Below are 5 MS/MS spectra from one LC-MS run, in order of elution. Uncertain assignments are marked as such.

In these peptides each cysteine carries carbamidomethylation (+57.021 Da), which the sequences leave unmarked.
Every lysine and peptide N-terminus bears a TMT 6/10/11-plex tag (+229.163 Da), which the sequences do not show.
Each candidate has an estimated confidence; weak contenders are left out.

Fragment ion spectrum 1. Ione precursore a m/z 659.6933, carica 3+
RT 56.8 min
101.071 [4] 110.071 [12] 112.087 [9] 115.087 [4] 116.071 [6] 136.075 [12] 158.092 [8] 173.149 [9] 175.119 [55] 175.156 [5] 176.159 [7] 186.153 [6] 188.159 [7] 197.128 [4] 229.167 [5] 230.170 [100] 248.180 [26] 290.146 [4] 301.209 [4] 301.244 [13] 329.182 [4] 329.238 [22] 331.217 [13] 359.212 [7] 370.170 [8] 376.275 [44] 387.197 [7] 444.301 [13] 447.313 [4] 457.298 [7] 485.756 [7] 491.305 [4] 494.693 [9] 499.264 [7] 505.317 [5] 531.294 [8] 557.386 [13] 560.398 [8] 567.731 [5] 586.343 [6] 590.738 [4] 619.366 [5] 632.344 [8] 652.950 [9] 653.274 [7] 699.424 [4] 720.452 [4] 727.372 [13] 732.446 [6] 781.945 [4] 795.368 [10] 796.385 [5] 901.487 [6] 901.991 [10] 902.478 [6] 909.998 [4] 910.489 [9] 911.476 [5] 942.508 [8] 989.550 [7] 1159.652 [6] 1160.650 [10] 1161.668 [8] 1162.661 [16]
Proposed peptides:
1. TIIYGTTNRPSGVPDR at M+1 (55%)
2. TIIYGTTN(deam)RPSGVPDR (25%)
Deamidation and a 13C precursor both add about 1 Da.
Ions assigned, taking the likeliest candidate: imm R-NH3 = 112.09; imm Y = 136.08; y1-NH3 = 158.09; y1 = 175.12; cleaved tag = 230.17; y2 = 290.15; b1 = 331.22; y3-NH3 = 370.17; y3 = 387.20; b2 = 444.30; y9^2 = 499.26; b3 = 557.39; b4 = 720.45; y7 = 727.37; b15^2 = 901.49; b15^2 13C = 901.99

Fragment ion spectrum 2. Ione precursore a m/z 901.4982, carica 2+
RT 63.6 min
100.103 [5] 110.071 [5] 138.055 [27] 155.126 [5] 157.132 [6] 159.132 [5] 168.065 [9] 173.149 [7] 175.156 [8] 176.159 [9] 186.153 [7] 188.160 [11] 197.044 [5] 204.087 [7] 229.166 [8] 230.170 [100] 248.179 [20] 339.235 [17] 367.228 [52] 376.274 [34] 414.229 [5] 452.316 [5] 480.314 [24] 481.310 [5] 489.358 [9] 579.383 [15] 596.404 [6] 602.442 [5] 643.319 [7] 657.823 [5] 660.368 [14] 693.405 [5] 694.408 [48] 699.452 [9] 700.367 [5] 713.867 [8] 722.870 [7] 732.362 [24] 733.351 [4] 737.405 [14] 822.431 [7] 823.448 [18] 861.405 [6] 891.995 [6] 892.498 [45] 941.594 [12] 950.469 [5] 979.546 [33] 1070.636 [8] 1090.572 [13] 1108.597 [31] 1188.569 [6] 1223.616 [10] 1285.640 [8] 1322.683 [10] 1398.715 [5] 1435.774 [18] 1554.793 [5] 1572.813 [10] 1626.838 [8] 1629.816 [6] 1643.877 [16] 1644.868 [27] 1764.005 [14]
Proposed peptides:
1. HLVDEPQNLIK plus a calcium ion in place of two protons (+37.947 Da), site not determined (90%)
Ions assigned: imm H = 110.07; cleaved tag = 230.17; a1 = 339.24; b1 = 367.23; y1 = 376.27; a2 = 452.32; b2 = 480.31; y2 = 489.36; b3 = 579.38; y3 = 602.44; b4 = 694.41; y4-NH3 = 699.45; b10^2 = 713.87; b5 = 861.41; prec-H2O^2 = 892.50; y6 = 941.59; y7-H2O = 1090.57; y7 = 1108.60; y8 = 1223.62; y9 = 1322.68; y10 = 1435.77

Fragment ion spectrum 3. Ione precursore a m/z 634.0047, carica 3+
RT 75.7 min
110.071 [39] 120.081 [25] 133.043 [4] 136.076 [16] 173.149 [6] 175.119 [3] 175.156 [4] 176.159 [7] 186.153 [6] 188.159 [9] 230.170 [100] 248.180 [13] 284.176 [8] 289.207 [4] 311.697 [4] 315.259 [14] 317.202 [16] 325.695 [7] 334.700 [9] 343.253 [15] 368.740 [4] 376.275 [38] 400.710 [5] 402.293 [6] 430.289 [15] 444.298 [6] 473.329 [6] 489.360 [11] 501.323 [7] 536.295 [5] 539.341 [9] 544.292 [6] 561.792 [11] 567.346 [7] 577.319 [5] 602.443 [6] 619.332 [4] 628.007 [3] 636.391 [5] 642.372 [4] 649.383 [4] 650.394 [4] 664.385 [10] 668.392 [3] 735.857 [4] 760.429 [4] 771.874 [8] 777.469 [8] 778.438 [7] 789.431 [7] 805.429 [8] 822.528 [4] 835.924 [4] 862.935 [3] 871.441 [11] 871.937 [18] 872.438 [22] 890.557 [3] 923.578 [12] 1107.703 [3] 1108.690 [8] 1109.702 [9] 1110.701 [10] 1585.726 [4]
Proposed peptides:
1. SLHTLFGDELCK and a sodium ion in place of a proton (+21.982 Da), position not fixed by the fragments (85%)
Ions assigned: imm H = 110.07; imm F = 120.08; imm C(cam) = 133.04; cleaved tag = 230.17; b3^2 = 284.18; a1 = 289.21; b1 = 317.20; b4-H2O^2 = 325.70; b4^2 = 334.70; y1 = 376.28; a2 = 402.29; b2 = 430.29; b8^2 = 561.79; b3 = 567.35; prec-H2O^3 = 628.01; y3 = 649.38; b4 = 668.39; y10^2 = 735.86; y4-H2O = 760.43; y4 = 778.44

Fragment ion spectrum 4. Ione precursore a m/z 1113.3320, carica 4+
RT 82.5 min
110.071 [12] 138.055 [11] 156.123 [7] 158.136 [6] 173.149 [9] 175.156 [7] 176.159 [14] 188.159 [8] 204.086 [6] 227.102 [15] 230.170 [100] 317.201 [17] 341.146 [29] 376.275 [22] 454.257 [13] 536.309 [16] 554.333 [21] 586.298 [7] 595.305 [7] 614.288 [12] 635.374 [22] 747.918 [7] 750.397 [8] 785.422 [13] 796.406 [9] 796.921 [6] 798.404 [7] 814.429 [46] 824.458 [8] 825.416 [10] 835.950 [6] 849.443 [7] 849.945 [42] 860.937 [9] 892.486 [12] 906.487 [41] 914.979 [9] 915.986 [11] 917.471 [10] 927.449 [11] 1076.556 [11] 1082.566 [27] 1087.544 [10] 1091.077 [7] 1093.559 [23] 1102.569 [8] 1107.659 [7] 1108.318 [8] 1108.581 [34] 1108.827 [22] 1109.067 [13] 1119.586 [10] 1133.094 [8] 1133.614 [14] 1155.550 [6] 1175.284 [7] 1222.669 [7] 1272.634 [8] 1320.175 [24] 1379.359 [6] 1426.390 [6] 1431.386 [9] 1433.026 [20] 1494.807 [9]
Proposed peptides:
1. SHCIAEVEKDAIPENLPPLTADFAEDKDVCK with a sodium ion in place of a proton (+21.982 Da); the site is not settled (90%)
Ions assigned: imm H = 110.07; int PE = 227.10; cleaved tag = 230.17; b1 = 317.20; int PEN = 341.15; y1 = 376.28; b2 = 454.26; y2 = 536.31; y5^2 = 554.33; a3 = 586.30; b3 = 614.29; y3 = 635.37; b9-H2O^2 = 747.92; y4 = 750.40; y9^2 = 785.42; b5 = 798.40; b10^2 = 814.43; b11^2 = 849.95; b12^2 = 906.49; b6 = 927.45; b15^2 = 1076.56; y15^2 = 1093.56; y5 = 1107.66; prec-H2O^4 = 1108.83; prec-NH3^4 = 1109.07; b16^2 = 1133.09; b8 = 1155.55; y25^3 = 1175.28; y6 = 1222.67; b28^3 = 1272.63; y19^2 = 1320.18; b9-H2O = 1494.81

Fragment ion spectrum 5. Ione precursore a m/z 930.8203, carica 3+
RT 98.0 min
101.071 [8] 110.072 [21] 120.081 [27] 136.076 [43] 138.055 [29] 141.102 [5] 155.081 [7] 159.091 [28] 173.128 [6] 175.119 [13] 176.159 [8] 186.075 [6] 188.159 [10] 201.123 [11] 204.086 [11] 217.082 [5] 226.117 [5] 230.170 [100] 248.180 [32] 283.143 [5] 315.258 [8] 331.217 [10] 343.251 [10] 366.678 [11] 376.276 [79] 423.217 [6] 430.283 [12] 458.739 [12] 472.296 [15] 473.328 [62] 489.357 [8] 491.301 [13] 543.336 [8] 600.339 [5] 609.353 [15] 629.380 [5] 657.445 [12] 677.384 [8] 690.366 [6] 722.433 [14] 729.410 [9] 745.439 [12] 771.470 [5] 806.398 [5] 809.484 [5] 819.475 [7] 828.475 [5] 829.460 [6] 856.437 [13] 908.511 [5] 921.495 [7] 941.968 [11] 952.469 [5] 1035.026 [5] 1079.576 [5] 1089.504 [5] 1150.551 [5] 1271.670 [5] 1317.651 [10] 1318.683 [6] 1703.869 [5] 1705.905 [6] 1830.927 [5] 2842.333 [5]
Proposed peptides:
1. IEHLWPQGPSTVDAAFLWDK with a sodium ion in place of a proton (+21.982 Da) (unlocalised) (40%)
Ions assigned: imm Q = 101.07; imm H = 110.07; imm F = 120.08; imm W = 159.09; cleaved tag = 230.17; a1 = 315.26; b1 = 343.25; y1 = 376.28; b2 = 472.30; y2 = 491.30; b3 = 609.35; y3 = 677.38; b4 = 722.43; b13^2 = 856.44; b5 = 908.51; y15^2 = 941.97; y16^2 = 1035.03

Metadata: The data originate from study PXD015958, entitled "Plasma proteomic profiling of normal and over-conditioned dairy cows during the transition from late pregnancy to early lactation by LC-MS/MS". The specimen is from Bos taurus. The study asks how the plasma proteome of dairy cows changes during the transition from late pregnancy to early lactation, and whether it differs between over-conditioned (high body condition score) and normal cows. Plasma from 5 cows per group at days -49, +7 and +21 relative to calving was measured by TMT 10plex quantitative proteomics, with a pooled internal standard in each plex. Experimental condition: strain: Holstein; material: blood plasma. Digestion enzyme: trypsin. Mass spectrometer: Q Exactive Plus.